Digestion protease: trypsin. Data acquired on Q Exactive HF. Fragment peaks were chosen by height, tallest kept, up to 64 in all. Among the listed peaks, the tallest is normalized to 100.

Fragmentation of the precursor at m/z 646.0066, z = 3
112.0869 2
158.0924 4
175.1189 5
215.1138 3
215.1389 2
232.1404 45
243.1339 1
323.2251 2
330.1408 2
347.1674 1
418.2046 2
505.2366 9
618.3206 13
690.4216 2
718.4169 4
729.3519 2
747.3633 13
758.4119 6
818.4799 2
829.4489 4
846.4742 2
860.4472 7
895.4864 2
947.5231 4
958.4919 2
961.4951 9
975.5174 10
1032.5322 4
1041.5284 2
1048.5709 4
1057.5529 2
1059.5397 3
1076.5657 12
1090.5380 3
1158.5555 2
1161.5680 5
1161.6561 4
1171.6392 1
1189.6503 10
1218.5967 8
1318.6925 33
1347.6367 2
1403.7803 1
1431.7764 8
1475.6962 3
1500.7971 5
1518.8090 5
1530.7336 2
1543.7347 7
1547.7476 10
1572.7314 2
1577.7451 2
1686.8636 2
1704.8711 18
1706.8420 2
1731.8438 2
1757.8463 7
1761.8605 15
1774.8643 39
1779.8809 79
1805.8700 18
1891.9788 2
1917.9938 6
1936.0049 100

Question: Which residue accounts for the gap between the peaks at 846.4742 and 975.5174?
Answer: Gap of 129.0432 observed, consistent with residue mass 129.0426 for glutamate (E).

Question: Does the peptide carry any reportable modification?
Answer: Yes, modified as follows: a TMTpro tag on the N-terminus.

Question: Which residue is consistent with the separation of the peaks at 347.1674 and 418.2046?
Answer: With a residue mass of 71.0371, alanine (A) matches the gap of 71.0372.

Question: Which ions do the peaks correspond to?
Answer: 175.1189 = y1 +R | 232.1404 = y2 +G | 347.1674 = y3 +D | 418.2046 = y4 +A | 505.2366 = y5 +S | 618.3206 = y6 +L | 747.3633 = y7 +E | 860.4472 = y8 +L | 961.4951 = y9 +T | 1090.5380 = y10 +E | 1161.5680 = y11 +A | 1218.5967 = y12 +G | 1347.6367 = y13 +E | 1475.6962 = y14 +Q | 718.4169 = b3 +[TMTpro]-RQE | 846.4742 = b5 +GA | 975.5174 = b6 +E | 1076.5657 = b7 +T | 1189.6503 = b8 +L | 1318.6925 = b9 +E | 1431.7764 = b10 +L | 1518.8090 = b11 +S | 1704.8711 = b13 +AD | 158.0924 = y1-NH3 | 215.1138 = y2-NH3 | 330.1408 = y3-NH3 | 729.3519 = y7-H2O | 758.4119 = b4-NH3 | 829.4489 = b5-NH3 | 958.4919 = b6-NH3 | 1059.5397 = b7-NH3 | 1171.6392 = b8-H2O | 1500.7971 = b11-H2O | 1686.8636 = b13-H2O | 690.4216 = a3 | 818.4799 = a5 | 947.5231 = a6 | 1048.5709 = a7 | 1161.6561 = a8 | 1403.7803 = a10 | 1936.0049 = precursor | 215.1389 = int(TL) | 243.1339 = int(LE) | 112.0869 = R-NH3 immonium

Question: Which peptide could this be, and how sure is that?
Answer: [TMTpro]-RQEGAETLELSADGR (confidence 99%)

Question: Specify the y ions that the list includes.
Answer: y1, y2, y3, y4, y5, y6, y7, y8, y9, y10, y11, y12, y13 and y14.

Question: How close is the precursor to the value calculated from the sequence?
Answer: The expected m/z is 646.0067, making the error -0.1 ppm.

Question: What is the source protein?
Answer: Vesicular glutamate transporter 1 (Slc17a7, Q62634), residues 26 to 40.